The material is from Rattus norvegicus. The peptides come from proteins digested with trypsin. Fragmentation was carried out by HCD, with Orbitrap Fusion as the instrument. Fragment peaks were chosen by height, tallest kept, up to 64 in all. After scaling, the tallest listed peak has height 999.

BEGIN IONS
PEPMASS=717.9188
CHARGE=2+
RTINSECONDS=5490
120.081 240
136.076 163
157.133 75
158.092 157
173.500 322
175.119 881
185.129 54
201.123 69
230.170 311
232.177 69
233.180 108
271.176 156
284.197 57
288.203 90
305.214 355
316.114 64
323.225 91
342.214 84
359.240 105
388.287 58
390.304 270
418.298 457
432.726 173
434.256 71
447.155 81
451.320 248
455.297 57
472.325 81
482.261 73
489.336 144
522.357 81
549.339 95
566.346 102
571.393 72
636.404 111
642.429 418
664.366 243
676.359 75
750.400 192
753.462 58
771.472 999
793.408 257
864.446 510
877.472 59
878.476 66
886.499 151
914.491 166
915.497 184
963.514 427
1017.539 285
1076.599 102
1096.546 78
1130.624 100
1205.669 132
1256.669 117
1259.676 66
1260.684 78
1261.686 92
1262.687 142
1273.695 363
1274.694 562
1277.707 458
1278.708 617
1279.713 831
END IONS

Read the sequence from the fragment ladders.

The precursor ion (m/z 717.9188, charge 2+) has a neutral mass of 1433.823 Da.

y ions read from the C-terminal end; the starting point is water plus a proton (19.018):
y1 175.119: +156.101 = R
y2 288.203: +113.084 = L/I
y3 359.240: +71.037 = A
y4 472.325: +113.085 = L/I
y5 571.393: +99.068 = V
y6 642.429: +71.036 = A
y7 771.472: +129.043 = E
y8 886.499: +115.027 = D
y9 1017.539: +131.040 = M
Between the last y ion and the whole peptide (MH+): 417.29 = L/I with the terminal +304.21

Series: b; read from: N-terminus; start: a proton (1.007):
b1 418.298: +417.291 = L/I with the terminal +304.21
b2 549.339: +131.041 = M
b3 664.366: +115.027 = D
b4 793.408: +129.042 = E
b5 864.446: +71.038 = A
b6 963.514: +99.068 = V
b7 1076.599: +113.085 = L/I
How far from the last b ion to MH+ minus water? 340.22 = an unread stretch

The sequence assigned to this spectrum is (+304.21)-LMDEAVLALR, and its computed mass is 1433.824 Da. The steps do not tell L from I, so the letters chosen there are not shown by the ladders.

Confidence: 0.99
What each peak is:
157.133 → int. LA-CO
158.092 → y1-NH3
175.119 → y1
185.129 → int. LA
271.176 → y2-NH3
284.197 → int. AVL
288.203 → y2
305.214 → tag ion
316.114 → int. DEA
342.214 → y3-NH3
359.240 → y3
390.304 → a1
418.298 → b1
447.155 → int. MDEA
455.297 → y4-NH3
472.325 → y4
549.339 → b2
571.393 → y5
642.429 → y6
664.366 → b3
753.462 → y7-H2O
771.472 → y7
793.408 → b4
864.446 → b5
886.499 → y8
963.514 → b6
1017.539 → y9
1076.599 → b7